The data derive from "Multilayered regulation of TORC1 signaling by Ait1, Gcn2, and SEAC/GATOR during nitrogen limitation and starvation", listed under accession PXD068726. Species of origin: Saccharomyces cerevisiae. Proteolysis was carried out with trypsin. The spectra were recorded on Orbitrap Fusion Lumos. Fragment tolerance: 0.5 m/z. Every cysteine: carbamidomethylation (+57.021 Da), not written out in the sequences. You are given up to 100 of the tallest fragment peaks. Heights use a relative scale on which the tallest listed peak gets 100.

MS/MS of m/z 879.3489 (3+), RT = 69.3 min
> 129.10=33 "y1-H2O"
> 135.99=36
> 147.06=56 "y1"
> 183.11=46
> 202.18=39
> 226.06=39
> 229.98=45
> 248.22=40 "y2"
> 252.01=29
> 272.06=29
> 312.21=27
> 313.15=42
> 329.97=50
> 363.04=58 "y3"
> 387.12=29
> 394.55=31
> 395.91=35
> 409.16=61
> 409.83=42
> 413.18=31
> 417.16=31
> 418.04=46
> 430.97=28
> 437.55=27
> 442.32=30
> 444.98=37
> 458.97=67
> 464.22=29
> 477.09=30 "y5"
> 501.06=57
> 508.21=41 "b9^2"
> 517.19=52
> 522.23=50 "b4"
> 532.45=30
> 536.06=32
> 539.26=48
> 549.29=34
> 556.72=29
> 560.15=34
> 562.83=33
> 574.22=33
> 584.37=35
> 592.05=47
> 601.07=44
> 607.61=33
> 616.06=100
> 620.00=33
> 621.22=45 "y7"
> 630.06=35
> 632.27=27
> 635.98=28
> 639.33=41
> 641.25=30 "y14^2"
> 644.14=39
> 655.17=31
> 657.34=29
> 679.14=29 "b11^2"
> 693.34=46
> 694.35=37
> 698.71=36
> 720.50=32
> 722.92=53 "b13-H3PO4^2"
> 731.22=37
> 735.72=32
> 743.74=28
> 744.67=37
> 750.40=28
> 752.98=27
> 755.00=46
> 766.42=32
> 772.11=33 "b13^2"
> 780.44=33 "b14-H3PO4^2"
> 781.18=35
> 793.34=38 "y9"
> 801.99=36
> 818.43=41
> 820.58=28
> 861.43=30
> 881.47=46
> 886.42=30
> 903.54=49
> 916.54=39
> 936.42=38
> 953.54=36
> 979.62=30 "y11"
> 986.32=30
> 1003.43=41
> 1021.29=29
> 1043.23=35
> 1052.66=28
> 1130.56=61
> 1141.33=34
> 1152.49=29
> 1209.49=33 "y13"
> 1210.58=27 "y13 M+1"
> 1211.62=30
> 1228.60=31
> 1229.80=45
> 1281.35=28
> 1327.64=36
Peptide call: NNRHS[Phospho]AGVVT[Phospho]CADDVSGDGSGGDTK, firm
Intensity explained: 18%
Bond coverage: 12 of 24
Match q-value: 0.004
From protein: Proline-specific permease (PUT4, P15380)
Observed mass: 2635.025 Da
Stretches of unproven order: N1-H4, S5-V9, T10-C11, V15-S16, G17-D18, G19-S20